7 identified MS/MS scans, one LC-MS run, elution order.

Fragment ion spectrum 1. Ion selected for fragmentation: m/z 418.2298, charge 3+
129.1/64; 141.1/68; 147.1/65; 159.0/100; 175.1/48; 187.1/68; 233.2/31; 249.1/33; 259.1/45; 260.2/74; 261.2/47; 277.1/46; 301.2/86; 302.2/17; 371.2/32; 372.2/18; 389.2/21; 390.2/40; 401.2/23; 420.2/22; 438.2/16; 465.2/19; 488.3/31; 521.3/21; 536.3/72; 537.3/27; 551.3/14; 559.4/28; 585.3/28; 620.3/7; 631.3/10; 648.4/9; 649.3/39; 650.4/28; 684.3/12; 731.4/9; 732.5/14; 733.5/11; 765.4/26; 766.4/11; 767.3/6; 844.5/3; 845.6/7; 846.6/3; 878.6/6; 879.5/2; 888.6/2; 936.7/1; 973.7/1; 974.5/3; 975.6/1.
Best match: KKYTEDLDIK
How sure: 95%
Bond coverage: 6 of 9
Peak labels:
129.1/64 [y1-H2O or b2++]; 141.1/68 [none]; 147.1/65 [y1]; 159.0/100 [none]; 175.1/48 [none]; 187.1/68 [none]; 233.2/31 [none]; 249.1/33 [none]; 259.1/45 [none]; 260.2/74 [y2]; 261.2/47 [none]; 277.1/46 [none]; 301.2/86 [none]; 302.2/17 [none]; 371.2/32 [none]; 372.2/18 [none]; 389.2/21 [none]; 390.2/40 [none]; 401.2/23 [none]; 420.2/22 [b3]; 438.2/16 [none]; 465.2/19 [none]; 488.3/31 [y4]; 521.3/21 [b4]; 536.3/72 [none]; 537.3/27 [none]; 551.3/14 [none]; 559.4/28 [none]; 585.3/28 [none]; 620.3/7 [none]; 631.3/10 [none]; 648.4/9 [none]; 649.3/39 [none]; 650.4/28 [none]; 684.3/12 [none]; 731.4/9 [none]; 732.5/14 [y6]; 733.5/11 [none]; 765.4/26 [b6]; 766.4/11 [b6 M+1]; 767.3/6 [none]; 844.5/3 [none]; 845.6/7 [none]; 846.6/3 [none]; 878.6/6 [b7]; 879.5/2 [b7 M+1]; 888.6/2 [none]; 936.7/1 [none]; 973.7/1 [none]; 974.5/3 [none]; 975.6/1 [none].

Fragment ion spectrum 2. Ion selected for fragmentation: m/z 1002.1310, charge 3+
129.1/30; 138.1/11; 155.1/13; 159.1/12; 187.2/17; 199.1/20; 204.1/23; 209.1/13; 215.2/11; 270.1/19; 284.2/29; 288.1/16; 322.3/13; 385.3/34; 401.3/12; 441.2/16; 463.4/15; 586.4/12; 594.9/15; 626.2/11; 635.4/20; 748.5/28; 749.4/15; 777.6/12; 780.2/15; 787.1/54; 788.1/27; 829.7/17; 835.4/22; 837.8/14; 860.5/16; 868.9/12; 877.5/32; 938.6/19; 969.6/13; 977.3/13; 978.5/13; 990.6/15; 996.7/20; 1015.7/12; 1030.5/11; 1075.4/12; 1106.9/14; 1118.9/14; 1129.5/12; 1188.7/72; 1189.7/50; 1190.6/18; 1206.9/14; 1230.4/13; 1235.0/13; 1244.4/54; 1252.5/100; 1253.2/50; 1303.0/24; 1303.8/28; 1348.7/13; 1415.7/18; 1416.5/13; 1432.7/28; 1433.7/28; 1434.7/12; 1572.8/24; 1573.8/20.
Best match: AHLTYNGNSGNSSEPGETPTLELGDQTSK
How sure: 90%
Bond coverage: 11 of 28
Peak labels:
129.1/30 [y1-H2O]; 138.1/11 [none]; 155.1/13 [none]; 159.1/12 [none]; 187.2/17 [none]; 199.1/20 [none]; 204.1/23 [none]; 209.1/13 [b2]; 215.2/11 [none]; 270.1/19 [none]; 284.2/29 [none]; 288.1/16 [none]; 322.3/13 [b3]; 385.3/34 [none]; 401.3/12 [none]; 441.2/16 [none]; 463.4/15 [y4]; 586.4/12 [b5]; 594.9/15 [y11++]; 626.2/11 [none]; 635.4/20 [y6]; 748.5/28 [y7]; 749.4/15 [y7 M+1]; 777.6/12 [none]; 780.2/15 [none]; 787.1/54 [y15++]; 788.1/27 [none]; 829.7/17 [none]; 835.4/22 [none]; 837.8/14 [none]; 860.5/16 [y8-NH3]; 868.9/12 [none]; 877.5/32 [y8]; 938.6/19 [y18++]; 969.6/13 [none]; 977.3/13 [none]; 978.5/13 [none]; 990.6/15 [y9]; 996.7/20 [none]; 1015.7/12 [none]; 1030.5/11 [none]; 1075.4/12 [none]; 1106.9/14 [none]; 1118.9/14 [none]; 1129.5/12 [b11 or b22++]; 1188.7/72 [y11]; 1189.7/50 [y11 M+1]; 1190.6/18 [none]; 1206.9/14 [none]; 1230.4/13 [none]; 1235.0/13 [none]; 1244.4/54 [none]; 1252.5/100 [none]; 1253.2/50 [none]; 1303.0/24 [none]; 1303.8/28 [none]; 1348.7/13 [none]; 1415.7/18 [b14-NH3]; 1416.5/13 [b14-NH3 M+1]; 1432.7/28 [b14]; 1433.7/28 [b14 M+1]; 1434.7/12 [none]; 1572.8/24 [y15]; 1573.8/20 [y15 M+1].

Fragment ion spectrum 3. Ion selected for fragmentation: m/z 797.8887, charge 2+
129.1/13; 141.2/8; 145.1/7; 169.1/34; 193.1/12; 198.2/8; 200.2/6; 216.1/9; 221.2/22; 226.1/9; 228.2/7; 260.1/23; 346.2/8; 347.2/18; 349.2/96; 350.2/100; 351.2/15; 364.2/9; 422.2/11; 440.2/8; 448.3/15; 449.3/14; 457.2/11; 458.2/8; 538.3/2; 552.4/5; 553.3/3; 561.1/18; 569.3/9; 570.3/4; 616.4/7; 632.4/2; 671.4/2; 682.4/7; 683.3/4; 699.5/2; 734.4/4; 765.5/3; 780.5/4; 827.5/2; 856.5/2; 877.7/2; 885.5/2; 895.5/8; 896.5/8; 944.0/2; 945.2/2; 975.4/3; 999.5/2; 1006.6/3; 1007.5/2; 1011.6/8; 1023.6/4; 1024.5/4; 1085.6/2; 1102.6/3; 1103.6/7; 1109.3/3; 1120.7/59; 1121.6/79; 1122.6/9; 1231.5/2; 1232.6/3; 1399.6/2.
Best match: SGDSQPQVNLFSSTK
How sure: 99%
Bond coverage: 8 of 14
Peak labels:
129.1/13 [y1-H2O]; 141.2/8 [none]; 145.1/7 [b2]; 169.1/34 [none]; 193.1/12 [none]; 198.2/8 [none]; 200.2/6 [none]; 216.1/9 [none]; 221.2/22 [none]; 226.1/9 [none]; 228.2/7 [none]; 260.1/23 [b3]; 346.2/8 [none]; 347.2/18 [b4]; 349.2/96 [none]; 350.2/100 [none]; 351.2/15 [none]; 364.2/9 [none]; 422.2/11 [y4]; 440.2/8 [none]; 448.3/15 [y8++]; 449.3/14 [none]; 457.2/11 [b5-H2O]; 458.2/8 [none]; 538.3/2 [none]; 552.4/5 [none]; 553.3/3 [none]; 561.1/18 [y10++]; 569.3/9 [y5]; 570.3/4 [y5 M+1]; 616.4/7 [none]; 632.4/2 [none]; 671.4/2 [none]; 682.4/7 [none]; 683.3/4 [none]; 699.5/2 [none]; 734.4/4 [none]; 765.5/3 [none]; 780.5/4 [none]; 827.5/2 [none]; 856.5/2 [none]; 877.7/2 [y8-H2O]; 885.5/2 [a9]; 895.5/8 [none]; 896.5/8 [b9-NH3]; 944.0/2 [none]; 945.2/2 [none]; 975.4/3 [none]; 999.5/2 [none]; 1006.6/3 [y9-NH3]; 1007.5/2 [y9-NH3 M+1]; 1011.6/8 [none]; 1023.6/4 [y9]; 1024.5/4 [none]; 1085.6/2 [none]; 1102.6/3 [y10-H2O]; 1103.6/7 [y10-NH3]; 1109.3/3 [none]; 1120.7/59 [y10]; 1121.6/79 [none]; 1122.6/9 [none]; 1231.5/2 [none]; 1232.6/3 [a12]; 1399.6/2 [none].

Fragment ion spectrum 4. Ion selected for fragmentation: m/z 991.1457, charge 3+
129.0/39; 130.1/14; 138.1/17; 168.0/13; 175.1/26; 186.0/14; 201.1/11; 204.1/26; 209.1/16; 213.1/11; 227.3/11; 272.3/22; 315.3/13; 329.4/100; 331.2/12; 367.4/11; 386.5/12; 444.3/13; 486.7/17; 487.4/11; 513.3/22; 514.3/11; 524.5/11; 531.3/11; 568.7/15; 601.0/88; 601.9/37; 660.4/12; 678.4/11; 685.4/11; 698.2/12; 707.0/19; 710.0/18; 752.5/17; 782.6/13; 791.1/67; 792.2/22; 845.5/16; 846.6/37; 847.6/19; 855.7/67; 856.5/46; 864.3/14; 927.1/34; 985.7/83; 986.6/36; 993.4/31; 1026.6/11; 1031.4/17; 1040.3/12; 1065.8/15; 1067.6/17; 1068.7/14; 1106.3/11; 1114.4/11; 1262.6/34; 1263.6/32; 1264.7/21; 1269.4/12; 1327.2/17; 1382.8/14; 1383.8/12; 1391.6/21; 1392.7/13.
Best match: RSSSAMASANLADEPAPDVEAEDGRLGVR
How sure: 90%
Bond coverage: 7 of 28
Peak labels:
129.0/39 [a1]; 130.1/14 [none]; 138.1/17 [none]; 168.0/13 [none]; 175.1/26 [y1]; 186.0/14 [none]; 201.1/11 [none]; 204.1/26 [none]; 209.1/16 [none]; 213.1/11 [none]; 227.3/11 [none]; 272.3/22 [none]; 315.3/13 [none]; 329.4/100 [y6++]; 331.2/12 [y3 or b3]; 367.4/11 [none]; 386.5/12 [none]; 444.3/13 [y4]; 486.7/17 [none]; 487.4/11 [none]; 513.3/22 [none]; 514.3/11 [none]; 524.5/11 [none]; 531.3/11 [none]; 568.7/15 [none]; 601.0/88 [y11++]; 601.9/37 [none]; 660.4/12 [none]; 678.4/11 [none]; 685.4/11 [none]; 698.2/12 [none]; 707.0/19 [y13++]; 710.0/18 [none]; 752.5/17 [none]; 782.6/13 [none]; 791.1/67 [y15++]; 792.2/22 [none]; 845.5/16 [none]; 846.6/37 [none]; 847.6/19 [none]; 855.7/67 [y16++]; 856.5/46 [none]; 864.3/14 [none]; 927.1/34 [b19-H2O++]; 985.7/83 [none]; 986.6/36 [none]; 993.4/31 [none]; 1026.6/11 [none]; 1031.4/17 [none]; 1040.3/12 [none]; 1065.8/15 [none]; 1067.6/17 [none]; 1068.7/14 [none]; 1106.3/11 [none]; 1114.4/11 [none]; 1262.6/34 [b13]; 1263.6/32 [b13 M+1]; 1264.7/21 [none]; 1269.4/12 [none]; 1327.2/17 [none]; 1382.8/14 [none]; 1383.8/12 [none]; 1391.6/21 [b14]; 1392.7/13 [b14 M+1].

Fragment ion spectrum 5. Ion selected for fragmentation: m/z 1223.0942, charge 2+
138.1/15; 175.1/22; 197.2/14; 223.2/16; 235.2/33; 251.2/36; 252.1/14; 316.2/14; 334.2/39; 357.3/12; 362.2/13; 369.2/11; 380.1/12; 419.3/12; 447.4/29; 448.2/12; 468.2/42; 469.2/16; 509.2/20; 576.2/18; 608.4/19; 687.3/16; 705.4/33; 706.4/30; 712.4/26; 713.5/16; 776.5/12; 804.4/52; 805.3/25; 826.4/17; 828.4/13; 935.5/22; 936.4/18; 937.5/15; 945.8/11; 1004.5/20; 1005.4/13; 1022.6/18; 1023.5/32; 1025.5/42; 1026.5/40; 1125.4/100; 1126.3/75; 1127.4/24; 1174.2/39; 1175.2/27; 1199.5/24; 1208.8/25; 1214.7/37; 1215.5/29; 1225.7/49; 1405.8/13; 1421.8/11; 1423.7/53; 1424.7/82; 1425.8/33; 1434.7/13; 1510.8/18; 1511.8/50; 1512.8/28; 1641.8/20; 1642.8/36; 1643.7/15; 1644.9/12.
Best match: VPHLEEVMSPVTTPTDEDVGHR
How sure: 99%
Bond coverage: 12 of 21
Peak labels:
138.1/15 [none]; 175.1/22 [y1]; 197.2/14 [b2]; 223.2/16 [none]; 235.2/33 [none]; 251.2/36 [none]; 252.1/14 [none]; 316.2/14 [b3-H2O]; 334.2/39 [b3]; 357.3/12 [none]; 362.2/13 [none]; 369.2/11 [y3]; 380.1/12 [none]; 419.3/12 [a4]; 447.4/29 [b4]; 448.2/12 [b4 M+1]; 468.2/42 [y4]; 469.2/16 [y4 M+1]; 509.2/20 [none]; 576.2/18 [none]; 608.4/19 [none]; 687.3/16 [b6-H2O]; 705.4/33 [b6]; 706.4/30 [none]; 712.4/26 [y6]; 713.5/16 [y6 M+1]; 776.5/12 [a7]; 804.4/52 [b7]; 805.3/25 [b7 M+1]; 826.4/17 [none]; 828.4/13 [none]; 935.5/22 [b8]; 936.4/18 [none]; 937.5/15 [none]; 945.8/11 [none]; 1004.5/20 [b9-H2O]; 1005.4/13 [b9-H2O M+1]; 1022.6/18 [b9]; 1023.5/32 [none]; 1025.5/42 [y9]; 1026.5/40 [none]; 1125.4/100 [y20++]; 1126.3/75 [none]; 1127.4/24 [none]; 1174.2/39 [none]; 1175.2/27 [none]; 1199.5/24 [none]; 1208.8/25 [none]; 1214.7/37 [none]; 1215.5/29 [none]; 1225.7/49 [none]; 1405.8/13 [y13-H2O]; 1421.8/11 [none]; 1423.7/53 [y13]; 1424.7/82 [none]; 1425.8/33 [none]; 1434.7/13 [none]; 1510.8/18 [y14]; 1511.8/50 [none]; 1512.8/28 [none]; 1641.8/20 [y15]; 1642.8/36 [none]; 1643.7/15 [none]; 1644.9/12 [none].

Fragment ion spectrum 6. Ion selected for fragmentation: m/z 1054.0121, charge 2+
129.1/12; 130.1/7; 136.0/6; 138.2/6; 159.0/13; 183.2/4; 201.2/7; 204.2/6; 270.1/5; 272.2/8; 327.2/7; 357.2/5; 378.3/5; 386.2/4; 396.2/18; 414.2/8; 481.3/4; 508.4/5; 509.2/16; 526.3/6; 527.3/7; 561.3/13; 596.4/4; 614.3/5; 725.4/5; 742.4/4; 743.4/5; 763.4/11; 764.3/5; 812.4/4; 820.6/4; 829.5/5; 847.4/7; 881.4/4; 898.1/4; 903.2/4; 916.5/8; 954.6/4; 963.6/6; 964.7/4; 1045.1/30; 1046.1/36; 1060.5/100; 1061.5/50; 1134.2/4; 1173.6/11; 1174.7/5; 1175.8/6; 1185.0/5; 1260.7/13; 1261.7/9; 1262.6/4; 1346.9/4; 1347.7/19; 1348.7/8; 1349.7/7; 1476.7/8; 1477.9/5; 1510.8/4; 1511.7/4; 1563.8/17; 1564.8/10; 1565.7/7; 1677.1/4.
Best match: QGTGSLSESSIPSISDTSTPR
How sure: 99%
Bond coverage: 10 of 20
Peak labels:
129.1/12 [none]; 130.1/7 [none]; 136.0/6 [none]; 138.2/6 [none]; 159.0/13 [none]; 183.2/4 [none]; 201.2/7 [none]; 204.2/6 [none]; 270.1/5 [b3-NH3]; 272.2/8 [y2]; 327.2/7 [b4-NH3]; 357.2/5 [none]; 378.3/5 [none]; 386.2/4 [none]; 396.2/18 [none]; 414.2/8 [b5-NH3]; 481.3/4 [none]; 508.4/5 [none]; 509.2/16 [none]; 526.3/6 [b6-H2O]; 527.3/7 [b6-NH3]; 561.3/13 [y5]; 596.4/4 [none]; 614.3/5 [b7-NH3]; 725.4/5 [none]; 742.4/4 [b8-H2O]; 743.4/5 [b8-NH3]; 763.4/11 [y7]; 764.3/5 [y7 M+1]; 812.4/4 [none]; 820.6/4 [none]; 829.5/5 [b9-H2O]; 847.4/7 [b9]; 881.4/4 [none]; 898.1/4 [none]; 903.2/4 [none]; 916.5/8 [b10-H2O]; 954.6/4 [none]; 963.6/6 [y9]; 964.7/4 [y9 M+1]; 1045.1/30 [parent-H2O++]; 1046.1/36 [none]; 1060.5/100 [y10]; 1061.5/50 [y10 M+1]; 1134.2/4 [none]; 1173.6/11 [y11]; 1174.7/5 [y11 M+1]; 1175.8/6 [none]; 1185.0/5 [none]; 1260.7/13 [y12]; 1261.7/9 [y12 M+1]; 1262.6/4 [none]; 1346.9/4 [none]; 1347.7/19 [y13]; 1348.7/8 [y13 M+1]; 1349.7/7 [none]; 1476.7/8 [y14]; 1477.9/5 [y14 M+1]; 1510.8/4 [none]; 1511.7/4 [none]; 1563.8/17 [y15]; 1564.8/10 [y15 M+1]; 1565.7/7 [none]; 1677.1/4 [none].

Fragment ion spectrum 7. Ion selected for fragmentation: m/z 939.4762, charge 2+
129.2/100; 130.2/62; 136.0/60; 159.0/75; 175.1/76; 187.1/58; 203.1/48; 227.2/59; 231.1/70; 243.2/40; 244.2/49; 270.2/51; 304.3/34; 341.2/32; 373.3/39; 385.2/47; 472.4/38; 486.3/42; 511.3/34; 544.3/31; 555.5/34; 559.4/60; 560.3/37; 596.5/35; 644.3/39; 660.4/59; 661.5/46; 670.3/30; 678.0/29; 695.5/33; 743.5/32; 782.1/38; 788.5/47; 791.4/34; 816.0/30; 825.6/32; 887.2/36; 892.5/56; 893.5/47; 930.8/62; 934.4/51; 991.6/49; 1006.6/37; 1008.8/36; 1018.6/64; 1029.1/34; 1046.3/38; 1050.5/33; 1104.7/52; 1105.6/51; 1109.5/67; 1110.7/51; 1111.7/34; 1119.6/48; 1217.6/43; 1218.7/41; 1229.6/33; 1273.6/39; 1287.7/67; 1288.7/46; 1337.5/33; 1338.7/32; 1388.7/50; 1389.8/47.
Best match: TAMWGNLLVTADNSKEK
How sure: 99%
Bond coverage: 8 of 16
Peak labels:
129.2/100 [y1-H2O]; 130.2/62 [none]; 136.0/60 [none]; 159.0/75 [Imm-W]; 175.1/76 [none]; 187.1/58 [none]; 203.1/48 [none]; 227.2/59 [none]; 231.1/70 [none]; 243.2/40 [none]; 244.2/49 [none]; 270.2/51 [none]; 304.3/34 [b3]; 341.2/32 [none]; 373.3/39 [none]; 385.2/47 [none]; 472.4/38 [none]; 486.3/42 [none]; 511.3/34 [none]; 544.3/31 [none]; 555.5/34 [none]; 559.4/60 [none]; 560.3/37 [none]; 596.5/35 [none]; 644.3/39 [b6-NH3]; 660.4/59 [none]; 661.5/46 [none]; 670.3/30 [none]; 678.0/29 [none]; 695.5/33 [none]; 743.5/32 [none]; 782.1/38 [none]; 788.5/47 [none]; 791.4/34 [y7]; 816.0/30 [none]; 825.6/32 [none]; 887.2/36 [none]; 892.5/56 [y8]; 893.5/47 [none]; 930.8/62 [parent-H2O++]; 934.4/51 [none]; 991.6/49 [y9]; 1006.6/37 [none]; 1008.8/36 [none]; 1018.6/64 [none]; 1029.1/34 [none]; 1046.3/38 [none]; 1050.5/33 [none]; 1104.7/52 [y10]; 1105.6/51 [none]; 1109.5/67 [none]; 1110.7/51 [none]; 1111.7/34 [none]; 1119.6/48 [none]; 1217.6/43 [y11]; 1218.7/41 [y11 M+1]; 1229.6/33 [none]; 1273.6/39 [b12]; 1287.7/67 [none]; 1288.7/46 [none]; 1337.5/33 [none]; 1338.7/32 [none]; 1388.7/50 [y13]; 1389.8/47 [y13 M+1].

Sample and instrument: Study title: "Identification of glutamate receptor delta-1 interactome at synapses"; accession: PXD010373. Biological source: Mus musculus. Sample details: strain: Swiss; material: brain synaptic membrane fraction; time: postnatal day 15; extract: immunoprecipitation, on-bead tryptic digest. Peptides were generated by digestion with trypsin. Peptides were fragmented with HCD and the spectra were recorded on Orbitrap Fusion Lumos. Fragment m/z values are accurate only to about 0.5.